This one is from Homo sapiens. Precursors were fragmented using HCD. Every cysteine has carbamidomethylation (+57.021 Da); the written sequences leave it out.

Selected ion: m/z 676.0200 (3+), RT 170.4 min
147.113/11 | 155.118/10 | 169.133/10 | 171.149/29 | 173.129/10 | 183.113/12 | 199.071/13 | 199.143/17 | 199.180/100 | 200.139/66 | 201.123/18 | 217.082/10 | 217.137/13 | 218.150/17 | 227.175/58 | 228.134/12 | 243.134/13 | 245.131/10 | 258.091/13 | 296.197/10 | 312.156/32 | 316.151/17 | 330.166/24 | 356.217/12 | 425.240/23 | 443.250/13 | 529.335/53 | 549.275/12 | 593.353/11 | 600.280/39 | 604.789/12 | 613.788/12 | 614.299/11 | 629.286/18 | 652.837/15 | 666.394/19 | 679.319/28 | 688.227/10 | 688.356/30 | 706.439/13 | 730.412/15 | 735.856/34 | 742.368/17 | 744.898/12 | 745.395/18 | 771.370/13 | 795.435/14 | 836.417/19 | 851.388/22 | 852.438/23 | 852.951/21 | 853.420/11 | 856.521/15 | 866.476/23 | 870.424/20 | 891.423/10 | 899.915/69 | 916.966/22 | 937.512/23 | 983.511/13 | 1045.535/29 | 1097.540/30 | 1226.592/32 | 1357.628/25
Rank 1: LLESILMECAAEHPTIAK (secure)
Elemental formula: C88H148N22O28S2; Monoisotopic mass: 2025.0275 Da; Mass error: +5.3 ppm; Protein: Dedicator of cytokinesis protein 2 (DOCK2, Q92608); Protein positions: 1152-1169; Organism: Homo sapiens; Observed mass: 2025.038 Da; Stretches of unproven order: P14-I16
Assignments: 147.113 is y1, 218.150 is y2, 529.335 is y5, 666.394 is y6, 795.435 is y7, 866.476 is y8, 937.512 is y9, 1097.540 is y10, 549.275 is y10²⁺, 1226.592 is y11, 613.788 is y11²⁺, 1357.628 is y12, 679.319 is y12²⁺, 735.856 is y13²⁺, 227.175 is b2, 356.217 is b3, 443.250 is b4, 200.139 is y2-H2O, 201.123 is y2-NH3, 604.789 is y11-H2O²⁺, 891.423 is y16-H2O²⁺, 425.240 is b4-H2O, 199.180 is a2, 199.071 is int. ES-H2O, 217.082 is int. ES, 217.137 is int. LM-CO, 243.134 is int. LE, 245.131 is int. LM, 312.156 is int. LES-H2O, 330.166 is int. LES
Likely also present: NIPCEEGDKLQLFCFR, charge 3, m/z 675.99; its peaks: 228.134 is b2, 629.286 is y4, 742.368 is y5, 870.424 is y6, 983.511 is y7